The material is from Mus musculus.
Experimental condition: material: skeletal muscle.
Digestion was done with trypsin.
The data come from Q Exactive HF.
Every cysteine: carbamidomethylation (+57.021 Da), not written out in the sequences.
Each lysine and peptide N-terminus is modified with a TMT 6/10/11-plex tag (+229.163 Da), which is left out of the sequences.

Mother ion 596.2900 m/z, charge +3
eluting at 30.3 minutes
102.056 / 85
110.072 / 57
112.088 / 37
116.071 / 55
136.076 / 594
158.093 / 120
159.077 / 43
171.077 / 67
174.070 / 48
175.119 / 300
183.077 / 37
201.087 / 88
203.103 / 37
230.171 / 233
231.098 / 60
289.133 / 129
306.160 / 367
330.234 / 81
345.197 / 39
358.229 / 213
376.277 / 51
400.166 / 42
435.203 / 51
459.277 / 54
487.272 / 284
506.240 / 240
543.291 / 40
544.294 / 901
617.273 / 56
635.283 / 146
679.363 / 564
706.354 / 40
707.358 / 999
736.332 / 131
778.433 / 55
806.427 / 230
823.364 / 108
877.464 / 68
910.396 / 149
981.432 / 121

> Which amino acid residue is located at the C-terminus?
R (arginine).

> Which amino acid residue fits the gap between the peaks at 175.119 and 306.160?
The separation is 131.041, consistent with methionine (M) at residue mass 131.040.

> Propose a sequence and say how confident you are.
{"QEGYVASSTEAEMR": "99%"}

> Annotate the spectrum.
{"y1": 175.12, "y2": 306.16, "y3": 435.20, "y4": 506.24, "y5": 635.28, "y6": 736.33, "y7": 823.36, "y8": 910.40, "y9": 981.43, "b1": 358.23, "b2": 487.27, "b3": 544.29, "b4": 707.36, "b5": 806.43, "b6": 877.46, "y1-NH3": 158.09, "y2-NH3": 289.13, "y5-H2O": 617.27, "a1": 330.23, "a2": 459.28, "a4": 679.36, "a5": 778.43, "int AS": 159.08, "int EA-H2O": 183.08, "int EA": 201.09, "int TE-CO": 203.10, "int TE": 231.10, "E immonium": 102.06, "R-NH3 immonium": 112.09, "Y immonium": 136.08, "tag ion": 230.17}

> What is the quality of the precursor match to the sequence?
The expected m/z is 596.2875, making the error +4.2 ppm.